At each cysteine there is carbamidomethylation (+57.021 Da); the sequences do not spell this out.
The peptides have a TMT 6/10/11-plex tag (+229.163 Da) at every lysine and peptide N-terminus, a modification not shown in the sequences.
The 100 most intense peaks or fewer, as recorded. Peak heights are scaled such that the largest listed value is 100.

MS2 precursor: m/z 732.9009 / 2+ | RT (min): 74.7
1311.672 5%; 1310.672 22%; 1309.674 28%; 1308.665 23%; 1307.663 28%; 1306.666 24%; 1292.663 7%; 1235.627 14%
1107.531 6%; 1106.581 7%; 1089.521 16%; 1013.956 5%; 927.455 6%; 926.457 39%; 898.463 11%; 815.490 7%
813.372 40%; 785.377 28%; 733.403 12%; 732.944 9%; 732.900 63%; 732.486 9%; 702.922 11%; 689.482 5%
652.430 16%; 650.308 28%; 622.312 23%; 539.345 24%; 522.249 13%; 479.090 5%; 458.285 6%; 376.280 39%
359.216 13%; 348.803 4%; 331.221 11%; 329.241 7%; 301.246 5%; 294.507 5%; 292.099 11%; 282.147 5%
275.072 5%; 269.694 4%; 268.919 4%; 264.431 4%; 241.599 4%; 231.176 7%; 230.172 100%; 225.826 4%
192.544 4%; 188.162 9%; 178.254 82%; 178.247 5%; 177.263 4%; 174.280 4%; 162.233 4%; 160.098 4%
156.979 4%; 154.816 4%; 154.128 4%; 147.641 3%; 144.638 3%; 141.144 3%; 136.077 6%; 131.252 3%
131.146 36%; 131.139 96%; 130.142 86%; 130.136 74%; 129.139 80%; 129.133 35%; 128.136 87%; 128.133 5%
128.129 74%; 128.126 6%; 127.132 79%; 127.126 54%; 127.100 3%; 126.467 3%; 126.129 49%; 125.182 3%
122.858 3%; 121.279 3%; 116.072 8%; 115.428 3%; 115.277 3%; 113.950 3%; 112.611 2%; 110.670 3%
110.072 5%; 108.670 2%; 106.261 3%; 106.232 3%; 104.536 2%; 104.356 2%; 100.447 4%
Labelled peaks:
y1 +K: 376.280
y2 +Y: 539.345
y3 +L: 652.430
y4 +Y: 815.490
y6 +M[Dioxidation]Q: 1106.581
b1 +E: 359.216
b2 +M[Dioxidation]: 522.249
b3 +Q: 650.308
b4 +Y: 813.372
b5 +L: 926.457
b6 +Y: 1089.521
a1: 331.221
a3: 622.312
a4: 785.377
a5: 898.463
parent(2+): 732.900
immonium Y: 136.077
whole tag: 230.172
tag reporter: 126.129
tag reporter: 127.126
tag reporter: 127.132
tag reporter: 128.126
tag reporter: 128.129
tag reporter: 128.133
tag reporter: 128.136
tag reporter: 129.133
tag reporter: 129.139
tag reporter: 130.136
tag reporter: 130.142
tag reporter: 131.139
tag reporter: 131.146
whole tag iso1: 231.176
parent(2+) iso1: 733.403
b5 iso1: 927.455
Top candidate: EM[Dioxidation]QYLYK
Estimated confidence: highly likely, 90%
Monoisotopic mass: 1463.7736 Da; Intensity explained: 73%; Bonds covered: 6 of 6; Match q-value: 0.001; Protein's organism: Desulfitobacterium hafniense; Precursor neutral mass: 1463.787 Da

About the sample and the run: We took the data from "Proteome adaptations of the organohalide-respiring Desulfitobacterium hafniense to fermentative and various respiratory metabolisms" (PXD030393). This one is from Desulfitobacterium hafniense DCB-2. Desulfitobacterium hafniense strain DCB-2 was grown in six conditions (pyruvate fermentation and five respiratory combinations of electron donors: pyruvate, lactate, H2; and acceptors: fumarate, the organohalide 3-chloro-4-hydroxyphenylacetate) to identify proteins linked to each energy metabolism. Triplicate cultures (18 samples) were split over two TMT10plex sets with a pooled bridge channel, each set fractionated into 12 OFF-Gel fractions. Recorded for this sample: strain: DCB-2; material: cells; extract: OFF-Gel peptide fraction; fraction: 06. Protein cleavage by trypsin. Recorded with HCD fragmentation (instrument: Orbitrap Fusion Lumos).